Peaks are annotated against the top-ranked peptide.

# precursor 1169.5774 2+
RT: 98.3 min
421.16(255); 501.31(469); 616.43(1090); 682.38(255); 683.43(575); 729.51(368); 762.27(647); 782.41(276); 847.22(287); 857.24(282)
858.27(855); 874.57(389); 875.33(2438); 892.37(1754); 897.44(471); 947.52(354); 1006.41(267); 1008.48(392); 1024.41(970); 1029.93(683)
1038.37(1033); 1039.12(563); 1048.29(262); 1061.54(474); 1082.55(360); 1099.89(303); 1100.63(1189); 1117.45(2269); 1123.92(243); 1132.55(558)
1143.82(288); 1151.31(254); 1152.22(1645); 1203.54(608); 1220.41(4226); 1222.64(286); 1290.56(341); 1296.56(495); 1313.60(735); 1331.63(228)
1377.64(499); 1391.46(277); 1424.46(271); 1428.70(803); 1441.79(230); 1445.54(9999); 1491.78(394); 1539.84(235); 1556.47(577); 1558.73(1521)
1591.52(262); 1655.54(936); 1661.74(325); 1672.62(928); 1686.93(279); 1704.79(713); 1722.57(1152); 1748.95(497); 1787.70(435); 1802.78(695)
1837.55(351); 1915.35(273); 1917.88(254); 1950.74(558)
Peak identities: 501.31 y4; 616.43 y5; 729.51 y6; 947.52 y8; 1061.54 y9; 1132.55 y10; 1203.54 y11; 1290.56 y12; 1377.64 y13; 1491.78 y14; 1661.74 y16; 1748.95 y17; 875.33 y17^2; 847.22 b8; 1048.29 b10; 1391.46 b14; 1722.57 b17; 1950.74 b19; 1117.45 b11-H2O; 1591.52 b16-H2O; 1704.79 b17-H2O
Possible peptides:
#1 NYALQSGLNSSAANSMLN[Deamidated]LVNR - 0.95
Elemental formula: C97H160N30O35S
Calculated monoisotopic mass: 2337.1383 Da
Precursor error: +0.8 ppm
Matched intensity: 27%

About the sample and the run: The sample was sourced from Trichonephila clavipes. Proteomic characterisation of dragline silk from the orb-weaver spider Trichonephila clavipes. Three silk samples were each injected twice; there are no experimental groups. Sample conditions: material: dragline silk. Proteins were proteolysed with trypsin. Measurements were performed with LTQ Orbitrap as the instrument. Low-resolution MS/MS; allow 0.5 m/z on fragment masses.